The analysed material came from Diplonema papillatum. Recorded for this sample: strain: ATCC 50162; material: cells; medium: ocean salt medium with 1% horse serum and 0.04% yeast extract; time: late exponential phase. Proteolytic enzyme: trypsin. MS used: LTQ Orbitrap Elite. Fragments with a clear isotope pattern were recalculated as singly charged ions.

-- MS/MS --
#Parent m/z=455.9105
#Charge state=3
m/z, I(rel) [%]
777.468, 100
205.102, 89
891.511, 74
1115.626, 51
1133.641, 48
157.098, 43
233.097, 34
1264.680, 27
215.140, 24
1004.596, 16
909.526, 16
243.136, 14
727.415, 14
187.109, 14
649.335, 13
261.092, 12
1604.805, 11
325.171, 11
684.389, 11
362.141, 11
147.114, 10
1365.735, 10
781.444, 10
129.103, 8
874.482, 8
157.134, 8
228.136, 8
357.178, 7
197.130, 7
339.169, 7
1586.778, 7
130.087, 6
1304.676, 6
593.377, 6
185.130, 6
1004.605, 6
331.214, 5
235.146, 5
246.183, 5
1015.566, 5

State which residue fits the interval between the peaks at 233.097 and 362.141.
The difference is 129.044, which corresponds to glutamate (E), residue mass 129.043.

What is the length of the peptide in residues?
Residue count: 12.

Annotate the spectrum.
* 147.11 = y1+ +K
* 246.18 = y2+ +V
* 593.38 = y5+ +HPI
* 777.47 = y7+ +PS
* 891.51 = y8+ +N
* 1004.60 = y9+ +I
* 1133.64 = y10+ +E
* 1264.68 = y11+ +M
* 233.10 = b2+ +TM
* 362.14 = b3+ +E
* 129.10 = y1-H2O+
* 130.09 = y1-NH3+
* 874.48 = y8-NH3+
* 1115.63 = y10-H2O+
* 205.10 = a2+
* 1365.74 = p+
* 215.14 = internal EI-CO
* 228.14 = internal IN
* 243.14 = internal EI
* 261.09 = internal ME
* 339.17 = internal EIN-H2O
* 357.18 = internal EIN

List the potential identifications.
1. TMEINPSHPIVK	99%

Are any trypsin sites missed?
There are none.